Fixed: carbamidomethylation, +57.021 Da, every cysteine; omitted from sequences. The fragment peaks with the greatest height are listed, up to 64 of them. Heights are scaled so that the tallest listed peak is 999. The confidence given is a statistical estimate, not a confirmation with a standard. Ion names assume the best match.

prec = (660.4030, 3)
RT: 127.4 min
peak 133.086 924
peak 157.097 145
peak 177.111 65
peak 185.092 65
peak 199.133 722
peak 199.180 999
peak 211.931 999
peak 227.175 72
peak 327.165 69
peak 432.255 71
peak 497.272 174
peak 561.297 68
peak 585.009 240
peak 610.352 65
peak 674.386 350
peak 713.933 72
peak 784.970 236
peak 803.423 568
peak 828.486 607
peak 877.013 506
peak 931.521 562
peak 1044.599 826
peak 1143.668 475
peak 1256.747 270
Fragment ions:
432.26	y4
561.30	y5 +E
674.39	y6 +I
803.42	y7 +E
931.52	y8 +K
1044.60	y9 +L
1143.67	y10 +V
1256.75	y11 +L
713.93	y13^2 +GL
784.97	y15^2 +AA
828.49	y16^2 +S
877.01	y17^2 +P
585.01	y17^3
227.18	b2 +LL
610.35	b7
199.18	a2
157.10	int. PS-CO
185.09	int. PS
327.17	int. PSAA
497.27	int. PSAAGL
Putative peptide: LLPSAAGLLVLKEIESLGR
Conf.: confident, 99%
Modified residues: none | Calculated mass: 1978.1827 Da | Error: +2.3 ppm | Bond coverage: 13 of 18 | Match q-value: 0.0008 | Neutral mass: 1978.187 Da | Residues whose order the peaks leave open: S16-R19

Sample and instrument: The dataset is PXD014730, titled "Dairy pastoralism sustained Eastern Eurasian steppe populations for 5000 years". Conditions of this sample: organism: Homo sapiens (ancient); material: dental calculus; extract: demineralized, SP3 protein extraction. Digestion of the proteins employed trypsin. What were the spectra measured on? Q Exactive.